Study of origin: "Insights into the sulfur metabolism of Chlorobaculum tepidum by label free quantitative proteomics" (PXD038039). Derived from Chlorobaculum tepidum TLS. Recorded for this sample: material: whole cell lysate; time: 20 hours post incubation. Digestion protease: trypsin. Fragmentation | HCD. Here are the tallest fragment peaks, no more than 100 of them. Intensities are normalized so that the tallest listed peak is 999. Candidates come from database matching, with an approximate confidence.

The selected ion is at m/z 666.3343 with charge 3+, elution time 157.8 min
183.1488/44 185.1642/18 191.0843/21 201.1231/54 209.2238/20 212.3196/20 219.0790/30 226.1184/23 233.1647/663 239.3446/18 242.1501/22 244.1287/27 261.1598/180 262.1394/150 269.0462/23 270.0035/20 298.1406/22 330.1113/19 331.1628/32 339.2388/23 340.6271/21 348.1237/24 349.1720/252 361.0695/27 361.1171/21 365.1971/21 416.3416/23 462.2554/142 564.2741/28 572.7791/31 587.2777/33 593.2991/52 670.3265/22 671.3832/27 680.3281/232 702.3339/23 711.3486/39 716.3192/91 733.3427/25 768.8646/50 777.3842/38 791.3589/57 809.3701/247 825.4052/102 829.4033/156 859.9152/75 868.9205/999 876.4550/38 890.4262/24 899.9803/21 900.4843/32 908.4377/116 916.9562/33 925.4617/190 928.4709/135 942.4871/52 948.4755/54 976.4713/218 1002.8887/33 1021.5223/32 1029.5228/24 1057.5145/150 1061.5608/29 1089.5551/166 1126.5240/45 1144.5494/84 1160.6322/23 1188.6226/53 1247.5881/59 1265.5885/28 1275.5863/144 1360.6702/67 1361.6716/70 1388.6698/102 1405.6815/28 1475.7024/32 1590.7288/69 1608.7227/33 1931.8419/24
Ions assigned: 262.1394 = y2, 349.1720 = y3, 462.2554 = y4, 593.2991 = y5, 680.3281 = y6, 809.3701 = y7, 908.4377 = y8, 1021.5223 = y9, 1265.5885 = y11, 711.3486 = y12²⁺, 768.8646 = y13²⁺, 825.4052 = y14²⁺, 868.9205 = y15²⁺, 925.4617 = y16²⁺, 261.1598 = b2, 976.4713 = b8, 1089.5551 = b9, 1188.6226 = b10, 244.1287 = y2-H2O, 331.1628 = y3-H2O, 791.3589 = y7-H2O, 890.4262 = y8-H2O, 1247.5881 = y11-H2O, 859.9152 = b15-NH3²⁺, 233.1647 = a2, 948.4755 = a8, 1061.5608 = a9, 1160.6322 = a10, 191.0843 = int(SM-CO), 201.1231 = int(LS), 219.0790 = int(SM), 330.1113 = int(ESM-H2O), 348.1237 = int(ESM)
Proposed peptide: FLSLDRDELVESMLSDK [firm, 99%]
Bonds covered: 14 of 16 | Protein: 3-dehydroquinate synthase (aroB, Q8KCK9) | Order not shown by the fragments: D7-E8, D16-K17